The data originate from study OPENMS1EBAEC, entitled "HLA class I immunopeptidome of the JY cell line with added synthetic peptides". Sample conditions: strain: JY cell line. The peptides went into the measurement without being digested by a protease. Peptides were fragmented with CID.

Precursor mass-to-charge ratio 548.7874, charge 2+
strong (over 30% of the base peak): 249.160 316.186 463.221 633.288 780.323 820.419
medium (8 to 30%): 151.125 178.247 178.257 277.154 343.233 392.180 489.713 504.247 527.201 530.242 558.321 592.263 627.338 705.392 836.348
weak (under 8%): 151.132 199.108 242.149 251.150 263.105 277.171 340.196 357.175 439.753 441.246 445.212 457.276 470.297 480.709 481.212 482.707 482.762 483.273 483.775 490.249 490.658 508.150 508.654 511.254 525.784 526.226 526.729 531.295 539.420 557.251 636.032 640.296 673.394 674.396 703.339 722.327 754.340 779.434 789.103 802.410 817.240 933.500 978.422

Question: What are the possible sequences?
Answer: YLDFTNPKV
Conf.: very high, 99%
Alternative assignments: none in contention

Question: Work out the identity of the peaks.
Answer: 249.16: a2 | 277.15: b2 | 340.20: NPK internal | 343.23: y3 | 392.18: b3 | 441.25: TNPK internal | 457.28: y4 | 490.25: b8^2+ | 558.32: y5 | 640.30: b5 | 705.39: y6 | 754.34: b6 | 802.41: y7-H2O | 820.42: y7 | 933.50: y8
Likely interfering peptide: IQDFEM[+15.9949]PTV [z=2] - 242.15: b2 | 316.19: y3 | 357.18: b3 | 463.22: y4 | 504.25: b4 | 592.26: y5 | 633.29: b5 | 780.32: b6 | 978.42: b8